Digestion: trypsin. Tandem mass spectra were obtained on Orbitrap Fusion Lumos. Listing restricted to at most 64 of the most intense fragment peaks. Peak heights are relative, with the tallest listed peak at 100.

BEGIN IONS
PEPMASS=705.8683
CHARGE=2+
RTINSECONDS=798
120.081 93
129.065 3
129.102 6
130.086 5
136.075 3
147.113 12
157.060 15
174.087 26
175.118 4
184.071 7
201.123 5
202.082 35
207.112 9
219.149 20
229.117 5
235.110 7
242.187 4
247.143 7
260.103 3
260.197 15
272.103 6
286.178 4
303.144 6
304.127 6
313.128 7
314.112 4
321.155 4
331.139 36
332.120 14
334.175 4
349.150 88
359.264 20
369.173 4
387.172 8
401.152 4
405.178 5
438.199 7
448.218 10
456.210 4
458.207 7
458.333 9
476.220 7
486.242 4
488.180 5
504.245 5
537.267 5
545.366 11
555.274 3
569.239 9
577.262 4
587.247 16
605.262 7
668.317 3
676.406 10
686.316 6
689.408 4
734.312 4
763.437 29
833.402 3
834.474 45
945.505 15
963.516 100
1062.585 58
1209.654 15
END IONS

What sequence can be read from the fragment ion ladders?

For the precursor at m/z 705.8683 in charge state 2+, the neutral mass is 1409.722 Da.

y ladder, read from the C-terminal end, beginning with water plus a proton (19.018):
y1 147.113: +128.095 = K
y2 260.197: +113.084 = L/I
y3 359.264: +99.067 = V
y4 458.333: +99.069 = V
y5 545.366: +87.033 = S
y6 676.406: +131.040 = M
y7 763.437: +87.031 = S
y8 834.474: +71.037 = A
y9 963.516: +129.042 = E
y10 1062.585: +99.069 = V
y11 1209.654: +147.069 = F
MH+ exceeds the last y ion by 201.08, corresponding to possibly N + S (order not shown)

With a proton (1.007) as the starting point, the b ladder from the N-terminus reads:
b2 202.082: +201.075 = possibly N + S (order not shown)
b3 349.150: +147.068 = F
b4 448.218: +99.068 = V
b5 577.262: +129.044 = E

These steps get as far as <201.075>FVEASMSVVLK, leaving the gaps open. I and L are not distinguished.

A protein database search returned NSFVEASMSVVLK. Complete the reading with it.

NS weighs 201.075, for the gap of 201.075.
Total: 1409.722 Da calculated, 1409.722 Da from the precursor.

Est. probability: 99%
What each peak is: F immonium at 120.081, y1-H2O at 129.102, y1-NH3 at 130.086, y1 at 147.113, a2 at 174.087, b2-H2O at 184.071, internal-VE-CO at 201.123, b2 at 202.082, internal-SF-CO at 207.112, internal-FV-CO at 219.149, internal-VE at 229.117, internal-SF at 235.110, y2-H2O at 242.187, internal-FV at 247.143, y2 at 260.197, internal-SVV at 286.178, a3 at 321.155, b3-H2O at 331.139, b3-NH3 at 332.120, internal-SFV at 334.175, b3 at 349.150, y3 at 359.264, internal-SMSV at 405.178, b4 at 448.218, y4 at 458.333, y5 at 545.366, b5 at 577.262, y6 at 676.406, y7 at 763.437, y8 at 834.474, y9-H2O at 945.505, y9 at 963.516, y10 at 1062.585, y11 at 1209.654